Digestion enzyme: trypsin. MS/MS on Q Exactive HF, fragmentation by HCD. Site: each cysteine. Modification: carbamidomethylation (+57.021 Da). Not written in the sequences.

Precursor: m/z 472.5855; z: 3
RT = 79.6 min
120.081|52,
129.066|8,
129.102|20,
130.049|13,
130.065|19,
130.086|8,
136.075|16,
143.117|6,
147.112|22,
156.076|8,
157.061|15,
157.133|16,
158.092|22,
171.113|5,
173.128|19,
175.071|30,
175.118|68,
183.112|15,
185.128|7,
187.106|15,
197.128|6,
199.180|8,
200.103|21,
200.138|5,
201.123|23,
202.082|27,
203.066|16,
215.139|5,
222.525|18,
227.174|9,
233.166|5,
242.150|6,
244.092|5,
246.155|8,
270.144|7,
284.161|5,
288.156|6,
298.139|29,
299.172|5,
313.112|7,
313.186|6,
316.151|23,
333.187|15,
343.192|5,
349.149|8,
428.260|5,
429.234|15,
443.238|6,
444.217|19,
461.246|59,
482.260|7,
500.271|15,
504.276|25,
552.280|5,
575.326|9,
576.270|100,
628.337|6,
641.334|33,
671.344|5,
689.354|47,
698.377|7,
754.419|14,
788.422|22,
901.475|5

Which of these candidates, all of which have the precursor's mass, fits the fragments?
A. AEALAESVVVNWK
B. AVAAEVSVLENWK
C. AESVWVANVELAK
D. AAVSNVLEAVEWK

Pick B, AVAAEVSVLENWK. Series b and y, matched ions: 2 for A, 10 for B, 1 for C and 3 for D.

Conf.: 0.99
Matched peaks: 129.102 y1-H2O, 130.086 y1-NH3, 143.117 a2, 147.112 y1, 171.113 b2, 242.150 b3, 298.139 int EVS-H2O, 313.186 b4, 316.151 int EVS, 333.187 y2, 429.234 y7-H2O²⁺, 552.280 y9²⁺, 576.270 y4, 628.337 b7, 671.344 y5-H2O, 689.354 y5, 788.422 y6